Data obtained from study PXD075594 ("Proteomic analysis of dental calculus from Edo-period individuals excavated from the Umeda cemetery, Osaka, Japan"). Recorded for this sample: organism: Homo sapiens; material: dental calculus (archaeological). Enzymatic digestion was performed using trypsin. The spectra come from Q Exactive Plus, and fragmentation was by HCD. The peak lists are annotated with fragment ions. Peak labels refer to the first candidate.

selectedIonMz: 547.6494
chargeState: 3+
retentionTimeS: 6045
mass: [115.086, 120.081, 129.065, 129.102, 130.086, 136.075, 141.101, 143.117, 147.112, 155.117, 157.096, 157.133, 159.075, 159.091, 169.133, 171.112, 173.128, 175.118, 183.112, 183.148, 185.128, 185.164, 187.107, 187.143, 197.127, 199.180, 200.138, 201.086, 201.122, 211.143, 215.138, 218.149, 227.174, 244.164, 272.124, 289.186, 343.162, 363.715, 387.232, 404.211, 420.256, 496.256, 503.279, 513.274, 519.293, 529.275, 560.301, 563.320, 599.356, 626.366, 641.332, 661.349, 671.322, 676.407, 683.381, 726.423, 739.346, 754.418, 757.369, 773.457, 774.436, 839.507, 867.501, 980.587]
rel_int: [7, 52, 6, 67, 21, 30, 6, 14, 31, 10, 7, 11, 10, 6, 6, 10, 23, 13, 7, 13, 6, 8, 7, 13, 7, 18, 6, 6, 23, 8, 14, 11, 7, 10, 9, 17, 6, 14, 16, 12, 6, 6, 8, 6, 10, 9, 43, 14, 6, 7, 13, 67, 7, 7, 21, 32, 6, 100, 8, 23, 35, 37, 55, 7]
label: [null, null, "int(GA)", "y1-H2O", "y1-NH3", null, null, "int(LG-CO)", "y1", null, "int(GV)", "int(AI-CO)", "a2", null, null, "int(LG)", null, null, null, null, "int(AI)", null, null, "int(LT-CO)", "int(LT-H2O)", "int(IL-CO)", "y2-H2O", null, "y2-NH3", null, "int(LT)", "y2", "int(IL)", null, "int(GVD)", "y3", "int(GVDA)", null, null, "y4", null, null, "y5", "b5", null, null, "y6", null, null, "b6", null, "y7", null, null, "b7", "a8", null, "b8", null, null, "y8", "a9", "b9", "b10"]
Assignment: ADRLGIGAILTGVDAAK
Assignment confidence: very high
Alternative assignments: n/a
PTMs: none; Formula: C71H125N21O23; Calculated monoisotopic mass: 1639.9257 Da; Error: +0.4 ppm; Intensity explained: 68%